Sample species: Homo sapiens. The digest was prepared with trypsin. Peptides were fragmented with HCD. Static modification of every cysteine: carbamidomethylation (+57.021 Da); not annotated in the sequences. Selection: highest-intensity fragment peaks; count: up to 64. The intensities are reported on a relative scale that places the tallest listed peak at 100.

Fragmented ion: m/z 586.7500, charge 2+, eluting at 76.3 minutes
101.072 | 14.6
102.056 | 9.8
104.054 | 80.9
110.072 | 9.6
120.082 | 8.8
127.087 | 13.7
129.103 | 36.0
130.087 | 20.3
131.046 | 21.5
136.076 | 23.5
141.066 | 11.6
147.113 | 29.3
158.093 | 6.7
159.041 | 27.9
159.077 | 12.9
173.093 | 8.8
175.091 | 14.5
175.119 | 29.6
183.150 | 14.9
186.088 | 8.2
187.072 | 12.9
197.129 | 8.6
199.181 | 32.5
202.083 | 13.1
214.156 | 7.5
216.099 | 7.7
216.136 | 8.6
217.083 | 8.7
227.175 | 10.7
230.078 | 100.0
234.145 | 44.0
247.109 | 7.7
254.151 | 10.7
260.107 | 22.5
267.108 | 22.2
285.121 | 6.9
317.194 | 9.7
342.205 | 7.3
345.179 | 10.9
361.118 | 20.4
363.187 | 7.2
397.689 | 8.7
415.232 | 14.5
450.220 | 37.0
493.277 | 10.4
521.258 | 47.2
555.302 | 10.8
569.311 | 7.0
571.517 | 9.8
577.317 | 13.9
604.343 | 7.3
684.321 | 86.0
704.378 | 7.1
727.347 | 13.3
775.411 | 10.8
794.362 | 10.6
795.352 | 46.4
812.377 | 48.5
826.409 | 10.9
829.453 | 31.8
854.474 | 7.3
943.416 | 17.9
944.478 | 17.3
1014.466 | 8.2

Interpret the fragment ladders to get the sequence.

Precursor at m/z 586.7500 and 2+, hence neutral mass 1171.485 Da.

y series | from C-terminus | start H2O + H+ (19.018):
y1 147.113: +128.095 = K
y2 234.145: +87.032 = S
y3 363.187: +129.042 = E
y4 450.220: +87.033 = S
y5 521.258: +71.038 = A
y6 684.321: +163.063 = Y
y7 812.377: +128.056 = Q
y8 943.416: +131.039 = M
y9 1014.466: +71.050 = A
From the last y ion to the intact peptide (MH+): 158.03 = D with the terminal +43.01

Take a proton (1.007) as the start and read the b series from the N-terminus:
b1 159.041: +158.034 = D with the terminal +43.01
b2 230.078: +71.037 = A
b3 361.118: +131.040 = M

Peptide matched to the spectrum: [Carbamyl]-DAMQYASESK, computed mass 1171.482 Da.

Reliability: firm, 99%
Peak labels: 101.072 imm Q, 102.056 imm E, 104.054 imm M, 129.103 y1-H2O+, 130.087 y1-NH3+, 131.046 a1+, 136.076 imm Y, 141.066 internal-AS-H2O, 147.113 y1+, 159.041 b1+, 159.077 internal-AS, 202.083 a2+, 216.136 y2-H2O+, 217.083 internal-SE, 230.078 b2+, 234.145 y2+, 260.107 internal-MQ, 345.179 y3-H2O+, 361.118 b3+, 363.187 y3+, 397.689 y7-H2O++, 450.220 y4+, 521.258 y5+, 684.321 y6+, 794.362 y7-H2O+, 795.352 y7-NH3+, 812.377 y7+, 943.416 y8+, 1014.466 y9+